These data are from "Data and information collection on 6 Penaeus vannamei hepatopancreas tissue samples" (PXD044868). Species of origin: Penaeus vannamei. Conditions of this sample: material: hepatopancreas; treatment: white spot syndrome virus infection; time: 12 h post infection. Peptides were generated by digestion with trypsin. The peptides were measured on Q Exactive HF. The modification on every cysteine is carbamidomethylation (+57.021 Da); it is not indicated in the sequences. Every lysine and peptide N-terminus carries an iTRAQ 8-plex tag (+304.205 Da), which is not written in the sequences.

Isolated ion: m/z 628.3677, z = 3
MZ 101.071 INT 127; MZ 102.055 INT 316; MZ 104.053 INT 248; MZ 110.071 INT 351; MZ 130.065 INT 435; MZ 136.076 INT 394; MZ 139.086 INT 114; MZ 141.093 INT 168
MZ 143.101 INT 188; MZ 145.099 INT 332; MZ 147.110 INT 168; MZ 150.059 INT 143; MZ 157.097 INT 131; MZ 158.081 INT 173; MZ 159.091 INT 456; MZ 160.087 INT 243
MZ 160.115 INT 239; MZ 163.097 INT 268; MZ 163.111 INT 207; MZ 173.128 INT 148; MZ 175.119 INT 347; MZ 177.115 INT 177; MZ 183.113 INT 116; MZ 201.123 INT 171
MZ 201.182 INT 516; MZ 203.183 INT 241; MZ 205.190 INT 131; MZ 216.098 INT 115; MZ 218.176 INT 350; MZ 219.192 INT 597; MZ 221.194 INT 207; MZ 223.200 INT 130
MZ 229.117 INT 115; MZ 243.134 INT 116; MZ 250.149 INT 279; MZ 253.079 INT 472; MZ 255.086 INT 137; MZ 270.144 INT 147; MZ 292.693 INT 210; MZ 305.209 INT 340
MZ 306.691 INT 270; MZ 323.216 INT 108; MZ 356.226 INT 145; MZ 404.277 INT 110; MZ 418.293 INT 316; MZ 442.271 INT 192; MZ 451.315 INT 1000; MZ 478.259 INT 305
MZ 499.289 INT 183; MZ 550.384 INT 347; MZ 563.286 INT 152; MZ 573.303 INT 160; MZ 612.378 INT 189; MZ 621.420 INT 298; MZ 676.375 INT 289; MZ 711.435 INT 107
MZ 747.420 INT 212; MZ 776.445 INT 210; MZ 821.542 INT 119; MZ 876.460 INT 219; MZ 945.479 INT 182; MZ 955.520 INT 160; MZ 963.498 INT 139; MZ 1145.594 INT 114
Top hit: EELAESVTVAVK [confident]
Mods: only the fixed ones
Molecular formula: C69[13C]14H143N19[15N]2O27
Monoisotopic mass: 1882.0873 Da
Matched intensity: 21%
Protein: Putative FK506-binding protein 15 (C7M84_015672, A0A423SQ19)
Explained peaks:
mz,ion
451.32,y1
550.38,y2
102.06,Imm-E
621.42,y3
676.38,b3
876.46,b5
747.42,b4
945.48,b6-H2O
963.50,b6
821.54,y5
1145.59,b8-H2O